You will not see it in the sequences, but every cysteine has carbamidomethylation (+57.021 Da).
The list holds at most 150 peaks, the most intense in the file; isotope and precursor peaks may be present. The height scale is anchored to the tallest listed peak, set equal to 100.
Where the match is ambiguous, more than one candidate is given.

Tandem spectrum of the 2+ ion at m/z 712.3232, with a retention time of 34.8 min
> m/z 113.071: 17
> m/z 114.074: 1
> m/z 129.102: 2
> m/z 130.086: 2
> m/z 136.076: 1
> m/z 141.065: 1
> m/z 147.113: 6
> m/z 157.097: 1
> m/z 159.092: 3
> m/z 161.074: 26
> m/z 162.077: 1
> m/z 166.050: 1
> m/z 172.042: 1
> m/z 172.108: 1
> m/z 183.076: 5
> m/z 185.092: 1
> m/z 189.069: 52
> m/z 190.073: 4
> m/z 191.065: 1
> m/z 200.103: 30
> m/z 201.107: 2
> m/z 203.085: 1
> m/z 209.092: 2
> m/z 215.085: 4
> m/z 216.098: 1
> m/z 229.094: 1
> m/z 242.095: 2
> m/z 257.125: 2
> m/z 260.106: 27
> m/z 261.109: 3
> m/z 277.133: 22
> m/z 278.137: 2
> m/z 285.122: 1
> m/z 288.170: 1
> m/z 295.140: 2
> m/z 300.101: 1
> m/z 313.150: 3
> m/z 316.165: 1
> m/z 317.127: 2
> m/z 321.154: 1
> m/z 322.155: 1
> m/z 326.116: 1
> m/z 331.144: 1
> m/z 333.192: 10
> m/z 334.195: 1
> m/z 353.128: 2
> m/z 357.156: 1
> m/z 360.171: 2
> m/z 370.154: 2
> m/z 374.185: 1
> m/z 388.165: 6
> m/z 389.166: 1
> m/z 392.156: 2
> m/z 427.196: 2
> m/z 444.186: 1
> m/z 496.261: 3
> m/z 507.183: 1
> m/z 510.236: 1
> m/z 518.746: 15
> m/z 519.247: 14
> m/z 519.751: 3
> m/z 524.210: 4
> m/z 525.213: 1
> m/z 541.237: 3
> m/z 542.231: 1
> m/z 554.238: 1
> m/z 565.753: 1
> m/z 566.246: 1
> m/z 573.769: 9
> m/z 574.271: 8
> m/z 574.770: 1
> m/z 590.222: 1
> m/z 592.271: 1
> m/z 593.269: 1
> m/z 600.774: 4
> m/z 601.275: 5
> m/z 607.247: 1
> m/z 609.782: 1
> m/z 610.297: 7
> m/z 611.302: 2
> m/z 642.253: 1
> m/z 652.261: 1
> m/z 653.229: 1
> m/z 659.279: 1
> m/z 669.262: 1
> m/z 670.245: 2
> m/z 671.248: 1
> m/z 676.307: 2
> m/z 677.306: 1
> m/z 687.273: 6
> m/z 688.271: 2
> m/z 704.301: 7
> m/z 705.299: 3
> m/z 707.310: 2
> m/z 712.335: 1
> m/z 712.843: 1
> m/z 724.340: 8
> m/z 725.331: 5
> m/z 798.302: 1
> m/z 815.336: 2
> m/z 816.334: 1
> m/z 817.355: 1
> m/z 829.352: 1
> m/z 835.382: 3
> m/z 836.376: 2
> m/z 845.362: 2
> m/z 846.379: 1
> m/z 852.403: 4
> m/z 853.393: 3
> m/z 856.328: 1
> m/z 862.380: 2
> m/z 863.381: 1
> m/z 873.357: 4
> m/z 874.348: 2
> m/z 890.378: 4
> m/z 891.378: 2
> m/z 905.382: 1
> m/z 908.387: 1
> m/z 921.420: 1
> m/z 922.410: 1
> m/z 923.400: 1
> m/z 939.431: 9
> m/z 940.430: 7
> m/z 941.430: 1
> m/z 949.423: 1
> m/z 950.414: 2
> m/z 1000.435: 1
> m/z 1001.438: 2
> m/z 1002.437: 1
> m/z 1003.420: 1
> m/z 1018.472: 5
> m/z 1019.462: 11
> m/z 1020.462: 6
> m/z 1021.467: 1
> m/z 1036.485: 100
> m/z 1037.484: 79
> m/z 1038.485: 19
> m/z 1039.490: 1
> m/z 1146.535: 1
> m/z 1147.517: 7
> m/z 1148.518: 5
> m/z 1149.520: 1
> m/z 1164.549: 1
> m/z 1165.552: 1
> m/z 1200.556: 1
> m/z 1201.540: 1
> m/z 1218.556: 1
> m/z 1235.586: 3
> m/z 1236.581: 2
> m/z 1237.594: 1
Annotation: 1036.49 = y8, 1037.48 = y8+i, 189.07 = b2, 200.10 = int. AQ, 260.11 = b3, 161.07 = a2, 1038.49 = y8+2i, 518.75 = y8²⁺, 519.25 = y8²⁺+i, 1019.46 = y8-NH3, 333.19 = y2, 573.77 = y9-H2O²⁺, 939.43 = y7, 574.27 = y9-H2O²⁺+i, 724.34 = y5, 704.30 = int. PSQNNY, 940.43 = y7+i, 610.30 = y4, 1147.52 = y9-NH3, 1020.46 = y8-NH3+i, 388.17 = b4, 147.11 = y1, 1148.52 = y9-NH3+i, 1018.47 = y8-H2O, 852.40 = y6, 190.07 = b2+i, 705.30 = int. PSQNNY+i, 159.09 = imm. W, 541.24 = int. PSQNN, 261.11 = b3+i, 835.38 = y6-NH3, 1235.59 = y10, 519.75 = y8²⁺+2i, 313.15 = int. QPS, 130.09 = y1-NH3, 201.11 = int. AQ+i, 392.16 = int. NNY, 370.15 = b4-H2O, 611.30 = y4+i, 360.17 = a4, 242.10 = b3-H2O, 1236.58 = y10+i, 707.31 = y5-NH3, 427.20 = int. PSQN, 129.10 = y1-H2O, 295.14 = int. QPS-H2O, 1149.52 = y9-NH3+2i, 334.20 = y2+i, 922.41 = y7-NH3, 331.14 = int. MAQ, 510.24 = y8-NH3²⁺, 1021.47 = y8-NH3+2i, 921.42 = y7-H2O, 444.19 = int. SQNN, 1164.55 = y9, 1237.59 = y10+2i, 574.77 = y9-H2O²⁺+2i, 172.11 = int. AQ-CO, 1165.55 = y9+i, 185.09 = int. PS, 941.43 = y7+2i, 389.17 = b4+i, 1218.56 = y10-NH3, 136.08 = imm. Y, 157.10 = int. PS-CO, 316.17 = y2-NH3, 162.08 = a2+i, 216.10 = int. SQ, 1146.54 = y9-H2O, 203.09 = int. MA, 229.09 = int. NN, 609.78 = y10-NH3²⁺, 1039.49 = y8+3i, 554.24 = b6-H2O
Best candidate: GMAQPSQNNYWK [firm]
Elemental formula: C62H90N18O19S | Monoisotopic mass: 1422.6350 Da | Cleavages seen: 9 of 11 | Protein: Stromal cell-derived factor 2 (SDF2, Q99470) | Location: 178-189 | Organism: Homo sapiens | Order taken from the database: G1-M2, N9-Y10

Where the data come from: Source species: Homo sapiens. Fragmentation by HCD.